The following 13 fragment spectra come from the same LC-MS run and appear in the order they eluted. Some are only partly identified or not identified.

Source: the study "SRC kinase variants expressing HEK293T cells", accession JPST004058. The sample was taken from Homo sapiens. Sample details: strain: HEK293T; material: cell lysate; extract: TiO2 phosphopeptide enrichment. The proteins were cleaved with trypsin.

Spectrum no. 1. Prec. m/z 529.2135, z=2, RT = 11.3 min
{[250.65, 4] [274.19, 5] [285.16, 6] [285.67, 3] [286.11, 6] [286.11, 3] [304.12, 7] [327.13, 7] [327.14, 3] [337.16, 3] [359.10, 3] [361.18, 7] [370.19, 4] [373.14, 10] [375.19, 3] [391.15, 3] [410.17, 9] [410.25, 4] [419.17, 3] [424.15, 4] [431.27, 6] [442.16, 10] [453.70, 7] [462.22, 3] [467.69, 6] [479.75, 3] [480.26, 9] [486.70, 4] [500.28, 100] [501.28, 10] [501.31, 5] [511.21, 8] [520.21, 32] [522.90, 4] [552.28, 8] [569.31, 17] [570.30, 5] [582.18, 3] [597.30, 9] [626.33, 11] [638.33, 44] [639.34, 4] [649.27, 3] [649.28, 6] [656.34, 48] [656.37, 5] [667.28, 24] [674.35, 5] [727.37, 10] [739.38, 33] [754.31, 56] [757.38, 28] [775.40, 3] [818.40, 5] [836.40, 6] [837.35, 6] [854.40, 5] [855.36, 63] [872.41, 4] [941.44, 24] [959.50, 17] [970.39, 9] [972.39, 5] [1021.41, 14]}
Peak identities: 274.19: y2, 500.28: y4, 250.65: y4(2+), 667.28: y5, 754.31: y6, 855.36: y7, 970.39: y8, 304.12: b3, 391.15: b4, 569.31: y5-H3PO4, 649.27: y5-H2O, 285.16: y5-H3PO4(2+), 656.34: y6-H3PO4, 757.38: y7-H3PO4, 837.35: y7-H2O, 419.17: y7-H2O(2+), 872.41: y8-H3PO4, 286.11: b3-H2O, 373.14: b4-H2O, 520.21: precursor-H2O(2+)
First choice: SDTSS(+79.97)PEVR
Est. probability: 99%
Alternatives: -
Error: -0.0 ppm

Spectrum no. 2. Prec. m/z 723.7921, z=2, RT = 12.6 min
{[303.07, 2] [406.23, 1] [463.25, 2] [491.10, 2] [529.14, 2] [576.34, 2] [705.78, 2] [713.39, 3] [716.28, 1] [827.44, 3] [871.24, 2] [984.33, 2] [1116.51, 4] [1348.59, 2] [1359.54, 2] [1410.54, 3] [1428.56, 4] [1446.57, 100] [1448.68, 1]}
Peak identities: 406.23: y4, 463.25: y5, 576.34: y6, 713.39: y7, 827.44: y8, 1116.51: y10, 1359.54: y11, 491.10: b3, 871.24: b6, 984.33: b7, 303.07: a2, 1446.57: precursor
First choice: SY(+79.97)C(+57.02)ENHLGSTAK
Est. probability: 98%
Alternatives: -
Error: +3.5 ppm

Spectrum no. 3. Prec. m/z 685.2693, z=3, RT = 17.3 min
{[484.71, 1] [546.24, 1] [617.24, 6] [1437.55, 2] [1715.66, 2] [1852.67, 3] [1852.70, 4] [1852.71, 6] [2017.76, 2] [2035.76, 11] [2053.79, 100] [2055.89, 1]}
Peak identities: 546.24: y3, 1437.55: y10, 1715.66: y12, 1852.71: y13, 617.24: b5, 2053.79: precursor
First choice: SNHYDPEEDEEYY(+79.97)RK
Est. probability: 80%
Alternatives: SNHYDPEEDEEY(+79.97)YRK (10%)
The fragments leave the site open.

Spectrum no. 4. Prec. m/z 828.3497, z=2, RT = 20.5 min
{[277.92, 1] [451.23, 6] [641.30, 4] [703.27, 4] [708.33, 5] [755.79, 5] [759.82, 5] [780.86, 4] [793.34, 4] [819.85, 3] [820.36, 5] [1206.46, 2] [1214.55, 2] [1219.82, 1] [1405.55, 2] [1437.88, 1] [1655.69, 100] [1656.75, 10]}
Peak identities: 641.30: y5, 1405.55: y11, 759.82: y12(2+), 451.23: b4, 819.85: precursor-NH3(2+), 1655.69: precursor
First choice: HLAEHS(+79.97)PYYEAMK
Est. probability: 80%
Alternatives: HLAEHSPY(+79.97)YEAMK (10%)
The fragments leave the site open.

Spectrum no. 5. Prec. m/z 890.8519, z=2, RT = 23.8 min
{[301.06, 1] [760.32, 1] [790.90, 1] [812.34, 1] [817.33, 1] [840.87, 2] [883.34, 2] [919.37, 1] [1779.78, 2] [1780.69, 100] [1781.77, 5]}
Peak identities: 1780.69: precursor
First choice: RYY(+79.97)DEVEAEGY(+79.97)VK
Est. probability: 25%
Alternatives: RY(+79.97)Y(+79.97)DEVEAEGYVK (20%); RY(+79.97)YDEVEAEGY(+79.97)VK (15%)
The fragments leave the site open.

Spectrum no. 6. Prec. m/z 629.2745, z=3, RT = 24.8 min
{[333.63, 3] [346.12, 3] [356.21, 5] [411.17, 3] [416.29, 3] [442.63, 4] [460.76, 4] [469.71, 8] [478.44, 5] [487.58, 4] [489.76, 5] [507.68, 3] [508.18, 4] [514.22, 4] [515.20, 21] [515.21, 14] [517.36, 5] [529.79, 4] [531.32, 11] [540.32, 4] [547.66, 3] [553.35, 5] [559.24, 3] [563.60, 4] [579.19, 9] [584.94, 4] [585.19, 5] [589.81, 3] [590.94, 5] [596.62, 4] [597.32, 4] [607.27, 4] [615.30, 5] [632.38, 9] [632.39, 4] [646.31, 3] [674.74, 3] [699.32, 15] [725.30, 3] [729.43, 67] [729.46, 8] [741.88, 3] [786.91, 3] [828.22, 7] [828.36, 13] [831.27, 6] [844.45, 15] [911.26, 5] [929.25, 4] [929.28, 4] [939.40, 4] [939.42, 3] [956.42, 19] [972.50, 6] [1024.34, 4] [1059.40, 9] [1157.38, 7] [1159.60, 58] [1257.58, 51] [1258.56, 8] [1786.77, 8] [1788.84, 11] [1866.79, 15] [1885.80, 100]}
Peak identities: 416.29: y3, 632.38: y5, 729.43: y6, 844.45: y7, 529.79: y9(2+), 585.19: b5, 828.22: b6, 929.28: b7, 1157.38: b9, 579.19: b9(2+), 356.21: y6-H2O(2+), 911.26: b7-H2O, 1024.34: b8-H2O, 1059.40: b9-H3PO4, 1885.80: precursor
First choice: SKS(+79.97)DSY(+79.97)TLDPDTLRK
Est. probability: 40%
Alternatives: S(+79.97)KSDSY(+79.97)TLDPDTLRK (30%); S(+79.97)KS(+79.97)DSYTLDPDTLRK (10%); S(+79.97)KSDS(+79.97)YTLDPDTLRK (5%)
The fragments leave the site open.

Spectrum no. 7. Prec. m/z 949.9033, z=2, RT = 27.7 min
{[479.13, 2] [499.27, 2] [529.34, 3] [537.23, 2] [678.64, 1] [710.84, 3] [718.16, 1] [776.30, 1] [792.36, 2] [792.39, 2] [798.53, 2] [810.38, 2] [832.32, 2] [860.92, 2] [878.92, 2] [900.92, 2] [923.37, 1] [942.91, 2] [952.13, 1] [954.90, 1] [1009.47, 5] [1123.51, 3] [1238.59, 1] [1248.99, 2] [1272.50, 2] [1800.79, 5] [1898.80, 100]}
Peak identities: 529.34: y5, 1009.47: y9, 1123.51: y10, 710.84: y13(2+), 479.13: b4, 776.30: b7, 1272.50: b12-H3PO4, 832.32: b15-H2O(2+), 900.92: precursor-H3PO4(2+), 1898.80: precursor
First choice: SHSS(+79.97)PSLNPDTS(+79.97)PITAK
Est. probability: 40%
Alternatives: S(+79.97)HSSPSLNPDTS(+79.97)PITAK (30%); SHS(+79.97)SPSLNPDTS(+79.97)PITAK (10%); SHSS(+79.97)PSLNPDT(+79.97)SPITAK (5%)
The fragments leave the site open.

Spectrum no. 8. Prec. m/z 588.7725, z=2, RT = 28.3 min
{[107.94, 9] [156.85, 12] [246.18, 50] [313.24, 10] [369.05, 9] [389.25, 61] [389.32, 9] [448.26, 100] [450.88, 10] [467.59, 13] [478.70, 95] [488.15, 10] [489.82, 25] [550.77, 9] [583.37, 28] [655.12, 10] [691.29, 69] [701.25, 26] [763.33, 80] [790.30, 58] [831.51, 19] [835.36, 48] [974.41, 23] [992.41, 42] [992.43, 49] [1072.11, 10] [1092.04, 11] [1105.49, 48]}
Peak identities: 246.18: y2, 448.26: y4, 691.29: y5, 992.41: y8, 1105.49: y9, 974.41: y8-H2O
First choice: AIETAY(+79.97)AMVK
Est. probability: 99%
Alternatives: -
Error: +0.6 ppm

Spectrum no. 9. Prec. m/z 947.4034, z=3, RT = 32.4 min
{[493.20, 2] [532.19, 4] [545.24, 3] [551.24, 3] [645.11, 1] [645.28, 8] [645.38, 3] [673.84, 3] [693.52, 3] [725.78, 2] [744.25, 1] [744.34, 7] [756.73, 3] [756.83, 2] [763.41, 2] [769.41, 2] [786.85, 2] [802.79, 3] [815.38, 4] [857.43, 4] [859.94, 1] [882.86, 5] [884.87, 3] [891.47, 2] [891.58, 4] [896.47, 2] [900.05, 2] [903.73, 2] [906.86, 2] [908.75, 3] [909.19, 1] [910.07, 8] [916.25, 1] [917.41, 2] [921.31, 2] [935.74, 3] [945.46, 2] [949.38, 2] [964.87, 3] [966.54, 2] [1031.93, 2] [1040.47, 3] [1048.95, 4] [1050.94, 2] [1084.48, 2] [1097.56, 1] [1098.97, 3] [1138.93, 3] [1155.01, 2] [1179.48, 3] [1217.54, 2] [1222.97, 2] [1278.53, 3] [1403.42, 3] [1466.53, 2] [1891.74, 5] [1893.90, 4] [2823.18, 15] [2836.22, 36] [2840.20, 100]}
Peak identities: 532.19: y3, 645.28: y4, 744.34: y5, 857.43: y6, 545.24: b9(2+), 1155.01: b20(2+), 763.41: b7-H3PO4, 2840.20: precursor
First choice: ERPT(+79.97)PSLNNNC(+57.02)TTSEDSLVLY(+79.97)NR
Est. probability: 50%
Alternatives: ERPTPS(+79.97)LNNNC(+57.02)TTSEDSLVLY(+79.97)NR (15%); ERPTPSLNNNC(+57.02)TTSEDS(+79.97)LVLY(+79.97)NR (10%); ERPTPSLNNNC(+57.02)TTS(+79.97)EDSLVLY(+79.97)NR (5%)
The fragments leave the site open.

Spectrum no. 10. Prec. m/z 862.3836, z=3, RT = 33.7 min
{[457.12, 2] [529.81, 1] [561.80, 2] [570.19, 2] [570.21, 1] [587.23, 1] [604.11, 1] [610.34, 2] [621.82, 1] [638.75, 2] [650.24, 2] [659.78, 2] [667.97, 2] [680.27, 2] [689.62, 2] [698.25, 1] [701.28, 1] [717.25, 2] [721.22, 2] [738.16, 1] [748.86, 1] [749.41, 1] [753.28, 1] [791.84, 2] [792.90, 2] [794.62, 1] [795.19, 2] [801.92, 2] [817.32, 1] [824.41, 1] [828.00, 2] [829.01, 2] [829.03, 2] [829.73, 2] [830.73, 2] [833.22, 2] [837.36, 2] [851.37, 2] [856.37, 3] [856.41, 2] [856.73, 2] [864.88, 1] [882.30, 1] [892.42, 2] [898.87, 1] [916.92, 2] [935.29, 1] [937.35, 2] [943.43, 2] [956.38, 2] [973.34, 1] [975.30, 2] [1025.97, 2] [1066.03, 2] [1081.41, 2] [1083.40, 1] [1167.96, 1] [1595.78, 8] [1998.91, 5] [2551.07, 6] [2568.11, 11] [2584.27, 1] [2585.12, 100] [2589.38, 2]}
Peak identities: 837.36: y7, 1595.78: y14, 1998.91: y17, 587.23: b5, 701.28: b6, 749.41: y14-H3PO4(2+), 457.12: b4-NH3, 570.21: b5-NH3, 973.34: b8-NH3, 956.38: b16-H2O(2+), 1167.96: b20-NH3(2+), 829.73: precursor-H3PO4(3+), 856.37: precursor-H2O(3+), 2585.12: precursor
First choice: QDDDLNC(+57.02)EPLSPHNIT(+79.97)PEPVSK
Est. probability: 45%
Alternatives: QDDDLNC(+57.02)EPLSPHNITPEPVS(+79.97)K (10%)
The fragments leave the site open.

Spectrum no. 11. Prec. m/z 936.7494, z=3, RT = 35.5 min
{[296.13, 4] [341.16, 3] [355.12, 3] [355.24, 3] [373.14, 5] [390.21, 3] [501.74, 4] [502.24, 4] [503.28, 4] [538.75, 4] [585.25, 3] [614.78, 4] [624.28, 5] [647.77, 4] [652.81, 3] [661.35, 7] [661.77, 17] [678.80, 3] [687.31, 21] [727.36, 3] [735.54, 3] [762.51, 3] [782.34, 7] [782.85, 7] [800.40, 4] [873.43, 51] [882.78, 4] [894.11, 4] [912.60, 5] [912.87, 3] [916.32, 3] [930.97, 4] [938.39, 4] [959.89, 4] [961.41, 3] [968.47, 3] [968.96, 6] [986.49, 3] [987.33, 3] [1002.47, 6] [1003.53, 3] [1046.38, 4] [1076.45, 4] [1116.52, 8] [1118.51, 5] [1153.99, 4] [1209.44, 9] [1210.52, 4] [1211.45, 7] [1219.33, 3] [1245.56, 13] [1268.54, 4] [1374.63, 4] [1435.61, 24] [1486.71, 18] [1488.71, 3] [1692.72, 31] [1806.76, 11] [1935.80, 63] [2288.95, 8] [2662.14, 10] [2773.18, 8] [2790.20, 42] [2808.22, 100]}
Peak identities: 503.28: y4, 661.35: y6, 873.43: y8, 1002.47: y9, 501.74: y9(2+), 1116.52: y10, 1245.56: y11, 687.31: y12(2+), 1486.71: y13, 800.40: y14(2+), 1046.38: b8, 1209.44: b9, 661.77: b10(2+), 1435.61: b11, 782.34: b12(2+), 1692.72: b13, 1806.76: b14, 1935.80: b15, 2662.14: b22, 678.80: y12-NH3(2+), 959.89: b15-NH3(2+), 2808.22: precursor, 355.12: int ENE-H2O, 373.14: int ENE, 782.85: b12(2+) isotope
First choice: SY(+79.97)IDRDSEYLLQENEPDGTLDQK
Est. probability: 95%
Alternatives: -
Error: +3.2 ppm

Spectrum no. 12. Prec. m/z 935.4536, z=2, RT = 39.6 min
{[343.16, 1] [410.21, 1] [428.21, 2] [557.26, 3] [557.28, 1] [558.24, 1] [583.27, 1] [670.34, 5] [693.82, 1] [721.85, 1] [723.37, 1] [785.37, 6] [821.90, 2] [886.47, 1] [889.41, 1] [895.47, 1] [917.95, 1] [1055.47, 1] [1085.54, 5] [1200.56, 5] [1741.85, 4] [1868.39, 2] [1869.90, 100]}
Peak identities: 889.41: y6, 1085.54: y8, 1200.56: y9, 721.85: y11(2+), 821.90: y13(2+), 1741.85: y14, 428.21: b5, 557.26: b6, 670.34: b7, 785.37: b8, 410.21: b5-H2O, 886.47: precursor-H3PO4(2+), 1869.90: precursor
First choice: GAVEAELDPVEY(+79.97)TLRK
Est. probability: 85%
Alternatives: GAVEAELDPVEYT(+79.97)LRK (5%)
The fragments leave the site open.
Error: +0.3 ppm

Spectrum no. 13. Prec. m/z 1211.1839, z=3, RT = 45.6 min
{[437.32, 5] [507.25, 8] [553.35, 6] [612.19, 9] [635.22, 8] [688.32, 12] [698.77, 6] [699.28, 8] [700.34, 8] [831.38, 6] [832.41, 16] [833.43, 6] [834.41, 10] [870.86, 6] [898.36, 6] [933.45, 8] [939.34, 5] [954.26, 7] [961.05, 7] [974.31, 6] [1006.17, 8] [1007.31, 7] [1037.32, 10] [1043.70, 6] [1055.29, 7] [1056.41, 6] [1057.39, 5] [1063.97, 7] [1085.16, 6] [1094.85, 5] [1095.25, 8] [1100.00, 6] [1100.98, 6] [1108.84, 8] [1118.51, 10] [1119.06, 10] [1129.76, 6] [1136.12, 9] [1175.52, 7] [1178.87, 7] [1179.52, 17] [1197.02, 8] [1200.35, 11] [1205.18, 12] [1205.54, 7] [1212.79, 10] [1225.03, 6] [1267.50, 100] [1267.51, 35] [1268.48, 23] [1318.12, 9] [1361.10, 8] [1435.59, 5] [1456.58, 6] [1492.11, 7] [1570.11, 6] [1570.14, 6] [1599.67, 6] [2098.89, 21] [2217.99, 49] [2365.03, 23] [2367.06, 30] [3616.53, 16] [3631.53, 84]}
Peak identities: 688.32: y8, 1056.41: y12, 1267.50: y15, 698.77: y16(2+), 2098.89: y22, 437.32: b4, 2365.03: b20, 2217.99: b19-H2O, 1205.18: precursor-H2O(3+), 3631.53: precursor, 699.28: y16(2+) isotope
First choice: LIPLDEEC(+57.02)SMDETPYVETLEPGGSGGS(+79.97)PDGAGGSK
Est. probability: 55%
Alternatives: LIPLDEEC(+57.02)SMDETPYVETLEPGGS(+79.97)GGSPDGAGGSK (5%)
The fragments leave the site open.